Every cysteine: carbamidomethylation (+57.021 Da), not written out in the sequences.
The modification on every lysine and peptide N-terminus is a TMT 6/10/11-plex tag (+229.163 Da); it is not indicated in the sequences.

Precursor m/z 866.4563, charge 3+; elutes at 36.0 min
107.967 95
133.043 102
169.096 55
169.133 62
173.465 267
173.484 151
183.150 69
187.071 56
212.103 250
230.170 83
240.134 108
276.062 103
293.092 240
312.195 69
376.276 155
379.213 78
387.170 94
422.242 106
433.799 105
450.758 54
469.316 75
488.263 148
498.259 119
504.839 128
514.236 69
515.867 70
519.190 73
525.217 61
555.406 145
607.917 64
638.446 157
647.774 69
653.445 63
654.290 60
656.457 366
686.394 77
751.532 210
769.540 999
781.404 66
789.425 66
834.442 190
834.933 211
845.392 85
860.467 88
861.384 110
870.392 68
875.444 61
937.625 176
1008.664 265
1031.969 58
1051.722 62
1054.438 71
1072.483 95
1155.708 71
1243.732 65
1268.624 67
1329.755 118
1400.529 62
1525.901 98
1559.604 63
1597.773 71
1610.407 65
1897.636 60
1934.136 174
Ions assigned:
mz,ion
769.540,b5
656.457,b4
1008.664,b8
212.103,int(PN)
293.092,y2
751.532,b5-H2O
937.625,b7
638.446,b4-H2O
555.406,b3
498.259,int(PLTAD)
1329.755,b11
861.384,y8
240.134,int(PAA)
422.242,int(PNPL)
276.062,y2-NH3
133.043,immonium C(cam)
1525.901,b13
1072.483,y10
387.170,int(PAAM(+15.99))
860.467,p-H2O 3+
230.170,cleaved tag
1155.708,b9
312.195,int(TLP)
187.071,int(AD)
169.096,int(PA)
Sequences that fit: {"LLVTLPAAM(+15.99)SSPVPNPLTADACN": "90%"}
Modifications: oxidation on M9
Elemental formula: C110[13C]4H190N27[15N]O36S2
Calculated monoisotopic mass: 2596.3444 Da
Precursor mass error: +1.0 ppm
Matched intensity: 55%
Peptide ends: one end was not made by the enzyme
Stretches of unproven order: L1-V3, P6-A7, P12-V13, P14-N15, P16-A21, C22-N23

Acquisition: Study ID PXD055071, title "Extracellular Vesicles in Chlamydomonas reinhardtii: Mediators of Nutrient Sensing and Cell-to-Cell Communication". The sample analysed here came from Chlamydomonas reinhardtii. Cells grown in TAP or nitrogen-free TAP under continuous light at 25 °C; extracellular vesicles isolated from culture medium and proteins analysed by LC-MS/MS on an Orbitrap Fusion. Sample conditions: material: extracellular vesicles from culture medium. Digest: trypsin. Acquisition: HCD on Orbitrap Fusion.